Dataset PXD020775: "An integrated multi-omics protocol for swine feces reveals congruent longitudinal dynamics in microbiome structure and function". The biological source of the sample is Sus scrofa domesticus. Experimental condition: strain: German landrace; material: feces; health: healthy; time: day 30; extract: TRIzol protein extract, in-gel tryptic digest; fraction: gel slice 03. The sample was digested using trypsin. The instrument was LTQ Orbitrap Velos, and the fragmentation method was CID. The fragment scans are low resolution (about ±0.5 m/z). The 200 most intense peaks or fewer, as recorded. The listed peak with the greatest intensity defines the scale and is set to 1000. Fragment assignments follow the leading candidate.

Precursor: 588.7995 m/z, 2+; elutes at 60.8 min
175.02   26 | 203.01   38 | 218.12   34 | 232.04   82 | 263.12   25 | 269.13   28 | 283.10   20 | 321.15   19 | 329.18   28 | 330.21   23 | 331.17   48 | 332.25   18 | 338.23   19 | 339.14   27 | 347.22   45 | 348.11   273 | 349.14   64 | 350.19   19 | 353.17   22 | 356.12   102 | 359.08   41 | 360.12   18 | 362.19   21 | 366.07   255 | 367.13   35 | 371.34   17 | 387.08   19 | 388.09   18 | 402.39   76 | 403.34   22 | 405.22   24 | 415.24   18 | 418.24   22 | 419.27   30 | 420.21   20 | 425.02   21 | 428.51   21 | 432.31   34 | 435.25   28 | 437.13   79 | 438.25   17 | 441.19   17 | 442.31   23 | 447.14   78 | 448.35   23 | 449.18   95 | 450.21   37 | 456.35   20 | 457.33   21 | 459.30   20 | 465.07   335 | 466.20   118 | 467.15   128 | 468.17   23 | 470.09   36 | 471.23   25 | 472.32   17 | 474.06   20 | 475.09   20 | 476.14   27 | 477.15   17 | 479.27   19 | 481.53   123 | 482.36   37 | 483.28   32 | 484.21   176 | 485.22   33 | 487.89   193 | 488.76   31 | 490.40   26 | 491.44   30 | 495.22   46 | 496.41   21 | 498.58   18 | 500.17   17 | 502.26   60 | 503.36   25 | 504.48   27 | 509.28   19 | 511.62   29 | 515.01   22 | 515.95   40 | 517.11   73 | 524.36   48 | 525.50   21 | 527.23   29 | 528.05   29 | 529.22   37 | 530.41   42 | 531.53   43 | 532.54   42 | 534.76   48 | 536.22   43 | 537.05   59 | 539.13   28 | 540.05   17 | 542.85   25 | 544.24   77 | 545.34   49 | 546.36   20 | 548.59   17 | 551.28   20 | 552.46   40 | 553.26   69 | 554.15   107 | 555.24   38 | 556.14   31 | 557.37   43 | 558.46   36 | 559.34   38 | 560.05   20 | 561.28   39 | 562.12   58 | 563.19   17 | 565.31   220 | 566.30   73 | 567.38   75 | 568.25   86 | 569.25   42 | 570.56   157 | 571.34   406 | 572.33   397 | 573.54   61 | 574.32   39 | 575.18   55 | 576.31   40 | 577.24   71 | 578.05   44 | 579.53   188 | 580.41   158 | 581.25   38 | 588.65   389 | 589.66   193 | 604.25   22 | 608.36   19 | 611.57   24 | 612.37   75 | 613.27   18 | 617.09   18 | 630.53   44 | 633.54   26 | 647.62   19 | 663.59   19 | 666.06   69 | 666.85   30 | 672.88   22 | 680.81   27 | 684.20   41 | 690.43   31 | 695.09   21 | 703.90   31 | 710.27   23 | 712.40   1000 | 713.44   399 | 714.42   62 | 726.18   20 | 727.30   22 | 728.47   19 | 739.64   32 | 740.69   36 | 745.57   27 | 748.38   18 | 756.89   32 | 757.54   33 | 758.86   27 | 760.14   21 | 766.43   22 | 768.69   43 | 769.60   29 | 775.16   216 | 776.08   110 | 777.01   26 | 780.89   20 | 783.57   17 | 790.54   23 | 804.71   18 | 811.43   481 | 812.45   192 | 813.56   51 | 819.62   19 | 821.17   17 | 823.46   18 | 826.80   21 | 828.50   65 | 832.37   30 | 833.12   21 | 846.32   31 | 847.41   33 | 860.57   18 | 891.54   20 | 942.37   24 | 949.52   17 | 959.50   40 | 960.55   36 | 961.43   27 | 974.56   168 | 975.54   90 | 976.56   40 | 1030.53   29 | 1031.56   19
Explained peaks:
| m/z | ion |
|---|---|
| 218.12 | y2 +AK |
| 331.17 | y3 +I |
| 565.31 | y5 +YA |
| 712.40 | y6 +F |
| 811.43 | y7 +V |
| 974.56 | y8 +Y |
| 487.89 | y8(2+) |
| 203.01 | b2 +DS |
| 366.07 | b3 +Y |
| 465.07 | b4 +V |
| 775.16 | b6 +FY |
| 846.32 | b7 +A |
| 959.50 | b8 +I |
| 1030.53 | b9 +A |
| 348.11 | b3-H2O |
| 447.14 | b4-H2O |
| 175.02 | a2 |
| 437.13 | a4 |
| 367.13 | b3 isotope |
| 466.20 | b4 isotope |
| 566.30 | y5 isotope |
| 713.44 | y6 isotope |
| 776.08 | b6 isotope |
| 812.45 | y7 isotope |
| 975.54 | y8 isotope |
| 1031.56 | b9 isotope |
Candidate sequences:
- DSYVFYAIAK	0.99
Formula: C57H81N11O16 | Calculated monoisotopic mass: 1175.5863 Da | Bond coverage: 8 of 9 | From protein: Cadherin-17 (CDH17, A0A286ZU93)